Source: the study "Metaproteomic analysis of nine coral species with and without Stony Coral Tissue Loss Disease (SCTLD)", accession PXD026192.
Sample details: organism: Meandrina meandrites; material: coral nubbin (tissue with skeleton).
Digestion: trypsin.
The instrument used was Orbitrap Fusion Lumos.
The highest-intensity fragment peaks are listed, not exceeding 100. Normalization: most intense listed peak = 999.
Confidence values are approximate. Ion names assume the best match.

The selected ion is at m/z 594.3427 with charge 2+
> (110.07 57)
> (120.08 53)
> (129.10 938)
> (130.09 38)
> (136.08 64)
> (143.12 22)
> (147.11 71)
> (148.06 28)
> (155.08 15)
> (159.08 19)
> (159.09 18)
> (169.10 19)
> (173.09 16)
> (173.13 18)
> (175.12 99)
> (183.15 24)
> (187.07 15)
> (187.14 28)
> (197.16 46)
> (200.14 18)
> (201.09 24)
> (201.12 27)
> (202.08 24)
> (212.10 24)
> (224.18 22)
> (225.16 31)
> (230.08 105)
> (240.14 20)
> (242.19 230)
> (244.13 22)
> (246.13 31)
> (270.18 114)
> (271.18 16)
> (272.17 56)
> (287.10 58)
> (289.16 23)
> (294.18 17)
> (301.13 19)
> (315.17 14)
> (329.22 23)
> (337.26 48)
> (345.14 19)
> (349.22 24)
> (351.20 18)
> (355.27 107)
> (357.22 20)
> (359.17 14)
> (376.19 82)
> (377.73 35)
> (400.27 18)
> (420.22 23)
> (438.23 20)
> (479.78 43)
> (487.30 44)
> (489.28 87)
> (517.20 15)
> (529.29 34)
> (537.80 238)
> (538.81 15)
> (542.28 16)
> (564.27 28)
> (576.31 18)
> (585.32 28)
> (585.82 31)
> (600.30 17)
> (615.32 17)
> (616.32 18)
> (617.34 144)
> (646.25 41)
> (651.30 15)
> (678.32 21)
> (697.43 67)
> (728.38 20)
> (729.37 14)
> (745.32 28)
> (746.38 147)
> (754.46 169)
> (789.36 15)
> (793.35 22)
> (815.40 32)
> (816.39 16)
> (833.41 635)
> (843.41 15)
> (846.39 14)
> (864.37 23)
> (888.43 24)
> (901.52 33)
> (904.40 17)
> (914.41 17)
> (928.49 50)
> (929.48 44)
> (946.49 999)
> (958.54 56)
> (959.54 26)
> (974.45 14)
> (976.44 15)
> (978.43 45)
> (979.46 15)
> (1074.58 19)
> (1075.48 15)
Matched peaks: 175.12 y1 | 289.16 y3 | 376.19 y4 | 489.28 y5 | 617.34 y6 | 746.38 y7 | 833.41 y8 | 946.49 y9 | 537.80 y10^2 | 242.19 b2 | 355.27 b3 | 359.17 y4-NH3 | 600.30 y6-NH3 | 815.40 y8-H2O | 816.39 y8-NH3 | 928.49 y9-H2O | 929.48 y9-NH3 | 529.29 y10-NH3^2 | 224.18 b2-H2O | 225.16 b2-NH3 | 337.26 b3-H2O | 173.13 int. LS-CO | 201.12 int. LS | 202.08 int. SGG | 315.17 int. LSGG | 329.22 int. KLS | 345.14 int. SEQ
Proposed sequence: LKLSEQLSGGR (firm, 99%)
Modified residues: none
Formula: C50H90N16O17
Share of listed intensity explained: 50%
Bonds covered: 9 of 10
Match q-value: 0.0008
Measured neutral mass: 1186.671 Da